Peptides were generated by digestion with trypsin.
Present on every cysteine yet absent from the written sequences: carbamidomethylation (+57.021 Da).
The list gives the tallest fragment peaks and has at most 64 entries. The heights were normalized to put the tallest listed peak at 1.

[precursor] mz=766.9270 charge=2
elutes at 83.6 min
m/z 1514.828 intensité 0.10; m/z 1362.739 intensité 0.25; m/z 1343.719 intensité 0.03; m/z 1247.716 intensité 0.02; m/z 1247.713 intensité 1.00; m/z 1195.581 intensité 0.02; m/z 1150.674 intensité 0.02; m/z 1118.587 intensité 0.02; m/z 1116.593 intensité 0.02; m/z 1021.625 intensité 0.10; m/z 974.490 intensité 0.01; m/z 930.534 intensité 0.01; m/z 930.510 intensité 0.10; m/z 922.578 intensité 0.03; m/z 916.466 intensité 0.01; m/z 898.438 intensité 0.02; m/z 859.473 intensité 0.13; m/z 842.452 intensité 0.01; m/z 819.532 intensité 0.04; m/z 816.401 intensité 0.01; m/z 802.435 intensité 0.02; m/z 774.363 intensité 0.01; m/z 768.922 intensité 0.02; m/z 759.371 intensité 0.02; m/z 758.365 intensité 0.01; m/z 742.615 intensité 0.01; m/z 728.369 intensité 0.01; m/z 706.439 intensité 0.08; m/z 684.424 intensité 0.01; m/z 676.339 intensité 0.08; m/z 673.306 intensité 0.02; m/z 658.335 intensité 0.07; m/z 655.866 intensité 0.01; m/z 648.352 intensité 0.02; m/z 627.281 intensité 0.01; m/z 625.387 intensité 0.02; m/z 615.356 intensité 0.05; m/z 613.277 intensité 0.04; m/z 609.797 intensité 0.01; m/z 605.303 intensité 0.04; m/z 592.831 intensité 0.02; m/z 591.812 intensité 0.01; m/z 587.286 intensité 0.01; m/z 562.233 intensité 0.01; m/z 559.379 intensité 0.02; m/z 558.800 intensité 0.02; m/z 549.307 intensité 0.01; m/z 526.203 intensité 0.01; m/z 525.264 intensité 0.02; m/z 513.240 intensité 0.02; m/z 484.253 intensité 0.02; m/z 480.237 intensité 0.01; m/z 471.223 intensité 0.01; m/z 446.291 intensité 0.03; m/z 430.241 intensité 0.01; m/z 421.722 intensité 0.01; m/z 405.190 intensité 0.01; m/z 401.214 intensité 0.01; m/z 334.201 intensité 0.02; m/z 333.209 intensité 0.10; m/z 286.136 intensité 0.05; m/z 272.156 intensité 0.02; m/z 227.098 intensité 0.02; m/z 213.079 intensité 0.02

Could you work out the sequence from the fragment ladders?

Charge 2+ and m/z 766.9270 put the neutral mass of the precursor at 1531.839 Da.

y series, reading in from the C-terminus, initial value water plus a proton (19.018):
y? 333.209: +314.191 = perhaps K + W (order unknown)
y? 446.291: +113.082 = L/I
y? 559.379: +113.088 = L/I
y? 706.439: +147.060 = F
y? 819.532: +113.093 = L/I
y? 1021.625: +202.093 = perhaps A + M, or T + T (order unknown)
y? 1150.674: +129.049 = E
y? 1247.716: +97.042 = P
y? 1362.739: +115.023 = D
From the last y ion to the whole peptide (MH+): 170.11 = perhaps A + V, or G + L/I (order unknown)

Series: b; read from: N-terminus; start: a proton (1.007):
b? 286.136: +285.129 = perhaps E + R, or V + W (order unknown)
b? 613.277: +327.141 = an unread stretch
b? 974.490: +361.213 = an unread stretch

Joining the ladders at b 613.277 and y 1021.625: 101.05 = T
Joining the ladders at b 613.277 and y 819.532: 101.04 = T

From these steps alone: [170.11 Da]DPETTLFLL[314.191 Da]. L = Leu or Ile.

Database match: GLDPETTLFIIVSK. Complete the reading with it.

- GL: calculated 170.106, observed 170.11
- VSK: calculated 314.195, observed 314.191
The peptide's calculated mass is 1531.850 Da.

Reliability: 0.99
Fragment annotation:
286.136 b3
333.209 y3
446.291 y4
559.379 y5
613.277 b6
615.356 y11-H2O^2
706.439 y6
819.532 y7
974.490 b9
1021.625 y9
1150.674 y10
1247.716 y11
1362.739 y12
Probably co-isolated: GLTFWAPNVNIFR, charge 2, m/z 767.91; its peaks: b3 272.156, y4 549.307, b5 605.303, b6 676.339, y7 859.473, y8 930.510, y9 1116.593